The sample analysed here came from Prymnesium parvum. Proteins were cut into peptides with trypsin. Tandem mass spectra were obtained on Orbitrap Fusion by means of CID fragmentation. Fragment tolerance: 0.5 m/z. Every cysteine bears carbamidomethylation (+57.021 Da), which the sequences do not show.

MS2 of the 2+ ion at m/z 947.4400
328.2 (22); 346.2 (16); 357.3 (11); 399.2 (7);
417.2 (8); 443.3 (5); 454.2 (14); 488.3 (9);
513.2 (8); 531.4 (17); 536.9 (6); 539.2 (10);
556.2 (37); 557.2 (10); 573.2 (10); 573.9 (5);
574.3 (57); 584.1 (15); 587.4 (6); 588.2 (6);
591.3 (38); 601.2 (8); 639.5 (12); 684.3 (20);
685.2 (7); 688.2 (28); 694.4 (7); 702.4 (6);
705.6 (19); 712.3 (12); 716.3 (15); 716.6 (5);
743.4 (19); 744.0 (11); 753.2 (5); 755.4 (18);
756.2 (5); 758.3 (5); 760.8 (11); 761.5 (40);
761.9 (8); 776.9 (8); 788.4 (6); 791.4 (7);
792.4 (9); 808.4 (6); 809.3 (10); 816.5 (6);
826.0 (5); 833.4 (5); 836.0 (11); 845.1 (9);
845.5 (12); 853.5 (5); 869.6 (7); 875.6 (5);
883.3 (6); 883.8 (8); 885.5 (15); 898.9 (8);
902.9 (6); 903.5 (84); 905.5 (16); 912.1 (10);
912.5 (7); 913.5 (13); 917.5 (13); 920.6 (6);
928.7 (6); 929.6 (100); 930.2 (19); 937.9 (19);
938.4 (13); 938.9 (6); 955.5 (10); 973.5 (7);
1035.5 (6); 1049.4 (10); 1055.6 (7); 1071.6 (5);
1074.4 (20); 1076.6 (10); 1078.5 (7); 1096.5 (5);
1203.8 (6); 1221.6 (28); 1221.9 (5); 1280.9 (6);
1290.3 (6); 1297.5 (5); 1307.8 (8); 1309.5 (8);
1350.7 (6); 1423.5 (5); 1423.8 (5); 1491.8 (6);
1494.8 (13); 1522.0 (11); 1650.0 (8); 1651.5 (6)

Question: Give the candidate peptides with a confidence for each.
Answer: LGNDGSEFTQEEADLIR
How sure: 99%

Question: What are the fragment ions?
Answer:
mz,ion
587.4,y5
716.3,y6
845.5,y7
973.5,y8
1074.4,y9
1221.6,y10
1494.8,y13
1049.4,b10
1290.3,b12-NH3
938.4,precursor-H2O++

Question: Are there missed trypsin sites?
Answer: No missed sites.

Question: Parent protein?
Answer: RGS domain-containing protein (AB1Y20_021435, A0AB34JM30), residues 311 to 327.